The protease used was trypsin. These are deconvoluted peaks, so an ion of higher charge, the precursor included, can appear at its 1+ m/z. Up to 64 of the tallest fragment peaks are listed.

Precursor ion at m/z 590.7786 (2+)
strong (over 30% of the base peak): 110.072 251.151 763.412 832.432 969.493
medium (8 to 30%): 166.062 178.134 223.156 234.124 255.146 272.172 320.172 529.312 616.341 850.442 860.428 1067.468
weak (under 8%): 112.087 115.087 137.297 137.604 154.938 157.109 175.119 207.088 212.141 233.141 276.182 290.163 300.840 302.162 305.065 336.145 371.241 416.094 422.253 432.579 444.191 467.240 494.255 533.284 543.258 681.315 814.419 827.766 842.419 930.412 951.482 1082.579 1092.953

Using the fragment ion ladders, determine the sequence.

With a charge of 2+, the precursor at m/z 590.7786 amounts to 1179.543 Da as a neutral molecule.

y ladder from the C-terminus, baseline water + proton = 19.018:
y1 175.119: +156.101 = R
y2 272.172: +97.053 = P
y3 371.241: +99.069 = V
y5 529.312: +158.071 = a gap consistent with A + S, or G + T
y6 616.341: +87.029 = S
y7 763.412: +147.071 = F
y8 930.412: +167.000 = S(+79.97)
y9 1067.468: +137.056 = H
Gap between the last y ion and the whole peptide (MH+): 113.08 = L/I

These steps get as far as LHS(ph)FS{158.071}VPR, leaving the gaps open. Read L as L or I.

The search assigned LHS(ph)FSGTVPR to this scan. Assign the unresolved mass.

158.071: GT, 158.069 by calculation
The whole peptide comes to 1179.544 Da, against 1179.543 measured.

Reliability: confident
Fragment annotation:
110.072,immonium H
112.087,immonium R-17
157.109,y1-18
175.119,y1
223.156,a2
233.141,b2-18
251.151,b2
255.146,y2-17
272.172,y2
305.065,internal HS(ph)
320.172,b3-98
371.241,y3
467.240,b4-98
529.312,y5
616.341,y6
763.412,y7
832.432,y8-98
930.412,y8
969.493,y9-98
1067.468,y9